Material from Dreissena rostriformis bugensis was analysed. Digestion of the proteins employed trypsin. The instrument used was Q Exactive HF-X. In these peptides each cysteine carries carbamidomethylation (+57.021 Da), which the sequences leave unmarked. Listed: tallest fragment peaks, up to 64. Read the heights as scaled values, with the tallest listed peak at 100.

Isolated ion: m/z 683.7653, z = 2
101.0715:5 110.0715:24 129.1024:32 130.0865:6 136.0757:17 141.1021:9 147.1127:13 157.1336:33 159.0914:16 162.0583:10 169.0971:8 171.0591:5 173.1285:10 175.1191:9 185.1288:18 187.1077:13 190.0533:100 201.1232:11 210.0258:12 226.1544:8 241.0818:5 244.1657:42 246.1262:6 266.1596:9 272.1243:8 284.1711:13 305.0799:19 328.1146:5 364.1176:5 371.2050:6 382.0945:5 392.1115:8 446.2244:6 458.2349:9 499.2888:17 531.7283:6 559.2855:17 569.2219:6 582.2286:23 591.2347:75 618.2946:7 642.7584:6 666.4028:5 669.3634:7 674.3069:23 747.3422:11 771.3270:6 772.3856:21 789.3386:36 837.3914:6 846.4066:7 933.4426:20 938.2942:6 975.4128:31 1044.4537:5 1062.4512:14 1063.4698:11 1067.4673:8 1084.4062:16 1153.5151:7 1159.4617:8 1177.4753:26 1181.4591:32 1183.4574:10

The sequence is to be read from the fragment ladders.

The precursor ion (m/z 683.7653, charge 2+) has a neutral mass of 1365.516 Da.

y ladder (C-terminus first), start = water + proton (19.018):
y1 147.1127: +128.0949 = K
y2 284.1711: +137.0584 = H
y3 371.2050: +87.0339 = S
y4 458.2349: +87.0299 = S
y5 559.2855: +101.0506 = T
y6 674.3069: +115.0214 = D
y7 789.3386: +115.0317 = D
y8 975.4128: +186.0742 = W
y9 1062.4512: +87.0384 = S
y10 1177.4753: +115.0241 = D
Remainder from the last y ion to MH+: 189.05 = M(+15.99) with the terminal +42.01

From the N-terminus, the b series, with one proton (1.007) as its origin:
b1 190.0533: +189.0460 = M(+15.99) with the terminal +42.01
b2 305.0799: +115.0266 = D
b3 392.1115: +87.0316 = S

The match is [Acetyl]-M[Oxidation]DSWDDTSSHK (calculated mass 1365.514 Da).

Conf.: very high, 99%
Identified fragments: 110.0715: imm H | 129.1024: y1-18 | 130.0865: y1-17 | 147.1127: y1 | 159.0914: imm W | 162.0583: a1 | 190.0533: b1 | 241.0818: b2-64 | 266.1596: y2-18 | 284.1711: y2 | 305.0799: b2 | 328.1146: b3-64 | 364.1176: a3 | 371.2050: y3 | 392.1115: b3 | 458.2349: y4 | 531.7283: y9(2+) | 559.2855: y5 | 674.3069: y6 | 771.3270: y7-18 | 789.3386: y7 | 975.4128: y8 | 1062.4512: y9 | 1159.4617: y10-18 | 1177.4753: y10
Likely also present: DVGYSVENNNTR (2+), giving 175.1191: y1 | 272.1243: b3 | 618.2946: y5 | 747.3422: y6 | 846.4066: y7 | 933.4426: y8 | 1153.5151: y10